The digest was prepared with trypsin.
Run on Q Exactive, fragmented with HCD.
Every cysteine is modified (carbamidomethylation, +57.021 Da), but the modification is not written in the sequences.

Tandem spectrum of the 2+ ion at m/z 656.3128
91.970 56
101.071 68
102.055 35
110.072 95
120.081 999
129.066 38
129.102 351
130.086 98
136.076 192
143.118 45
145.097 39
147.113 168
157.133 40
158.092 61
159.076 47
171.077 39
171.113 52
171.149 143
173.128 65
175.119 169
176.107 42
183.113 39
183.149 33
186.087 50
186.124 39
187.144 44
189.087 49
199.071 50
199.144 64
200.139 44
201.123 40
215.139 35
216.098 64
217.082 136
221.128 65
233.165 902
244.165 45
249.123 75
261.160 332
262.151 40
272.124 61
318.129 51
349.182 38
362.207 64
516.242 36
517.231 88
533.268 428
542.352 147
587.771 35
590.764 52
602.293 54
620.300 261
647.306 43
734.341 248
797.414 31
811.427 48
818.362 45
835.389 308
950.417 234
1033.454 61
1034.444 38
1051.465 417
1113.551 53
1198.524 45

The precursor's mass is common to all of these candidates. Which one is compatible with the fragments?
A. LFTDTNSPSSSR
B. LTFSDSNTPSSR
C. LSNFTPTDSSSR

Answer: A (LFTDTNSPSSSR).

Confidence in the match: 0.99
Fragment assignments: 120.081 imm F, 158.092 y1-NH3+, 175.119 y1+, 189.087 int(TD-CO), 199.071 int(TD-H2O), 216.098 int(TN), 217.082 int(TD), 221.128 int(FT-CO), 233.165 a2+, 249.123 int(FT), 261.160 b2+, 262.151 y2+, 272.124 int(SPS), 318.129 int(TDT), 349.182 y3+, 362.207 b3+, 516.242 y5-NH3+, 517.231 y10-H2O++, 533.268 y5+, 590.764 y11-H2O++, 602.293 y6-H2O+, 620.300 y6+, 647.306 p-H2O++, 734.341 y7+, 818.362 y8-NH3+, 835.389 y8+, 950.417 y9+, 1033.454 b10-NH3+, 1034.444 y10-NH3+, 1051.465 y10+, 1198.524 y11+